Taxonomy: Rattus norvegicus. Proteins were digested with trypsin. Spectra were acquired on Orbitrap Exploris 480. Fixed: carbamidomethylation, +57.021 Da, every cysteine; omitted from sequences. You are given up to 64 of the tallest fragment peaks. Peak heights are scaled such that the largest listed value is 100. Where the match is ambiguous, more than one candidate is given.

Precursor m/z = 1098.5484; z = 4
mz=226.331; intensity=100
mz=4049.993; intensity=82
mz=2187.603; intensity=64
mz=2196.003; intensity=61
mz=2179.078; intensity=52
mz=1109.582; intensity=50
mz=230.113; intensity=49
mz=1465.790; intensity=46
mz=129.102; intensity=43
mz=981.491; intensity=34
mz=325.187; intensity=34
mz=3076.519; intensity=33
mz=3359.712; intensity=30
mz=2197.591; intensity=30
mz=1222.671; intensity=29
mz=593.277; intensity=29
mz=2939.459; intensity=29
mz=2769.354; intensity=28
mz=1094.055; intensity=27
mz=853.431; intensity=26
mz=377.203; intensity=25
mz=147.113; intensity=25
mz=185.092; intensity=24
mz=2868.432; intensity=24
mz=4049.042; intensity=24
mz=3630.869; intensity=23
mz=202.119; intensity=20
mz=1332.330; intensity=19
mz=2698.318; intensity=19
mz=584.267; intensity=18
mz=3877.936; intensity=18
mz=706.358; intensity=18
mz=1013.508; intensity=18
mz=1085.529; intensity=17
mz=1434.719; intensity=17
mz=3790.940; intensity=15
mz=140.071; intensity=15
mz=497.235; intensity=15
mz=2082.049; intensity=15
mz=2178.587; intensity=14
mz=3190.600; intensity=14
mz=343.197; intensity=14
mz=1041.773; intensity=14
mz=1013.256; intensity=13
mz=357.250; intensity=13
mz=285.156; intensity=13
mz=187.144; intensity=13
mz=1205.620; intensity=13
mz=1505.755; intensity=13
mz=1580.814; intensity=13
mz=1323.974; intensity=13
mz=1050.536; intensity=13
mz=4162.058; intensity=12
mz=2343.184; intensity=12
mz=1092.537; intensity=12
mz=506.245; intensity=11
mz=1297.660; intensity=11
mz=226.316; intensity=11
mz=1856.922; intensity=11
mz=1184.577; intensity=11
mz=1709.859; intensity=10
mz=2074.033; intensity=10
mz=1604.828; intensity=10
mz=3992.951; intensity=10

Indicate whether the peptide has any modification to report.
No, none.

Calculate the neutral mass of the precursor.
4390.164 Da. Working: subtract the proton mass 1.00728 from the m/z, then multiply by 4.

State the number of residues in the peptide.
Length: 40 residues.

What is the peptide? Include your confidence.
QTIGNSCGTIGLIHAVANNQDKLEFEDGSVLKQFLSETEK
Reliability: near certain, 99%

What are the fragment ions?
129.102	y_1-H2O
147.113	y_1
202.119	a_2
230.113	b_2
285.156	internal IGN
325.187	b_3-H2O
343.197	b_3
377.203	y_3
497.235	b_5-NH3
506.245	y_4
584.267	b_6-NH3
593.277	y_5
706.358	y_6
853.431	y_7
981.491	y_8
1094.055	p-H2O^4+
1109.582	y_9
1184.577	b_12-H2O
1222.671	y_10
1297.660	b_13-H2O
1434.719	y_25^2+
1465.790	y_13
1505.755	b_15-H2O
1580.814	y_14
1604.828	b_16-H2O
1709.859	y_15
1856.922	y_16
2698.318	y_23
2769.354	y_24
2868.432	y_25
2939.459	y_26
3076.519	y_27
3359.712	y_30
3630.869	y_33
3877.936	y_35
4162.058	y_38

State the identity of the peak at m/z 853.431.
That's y_7 at m/z 853.431, in other words the last 7 residues (FLSETEK), charge 1+.

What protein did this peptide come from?
Ubiquitin carboxyl-terminal hydrolase isozyme L1 (Uchl1, Q00981), residues 84 to 123.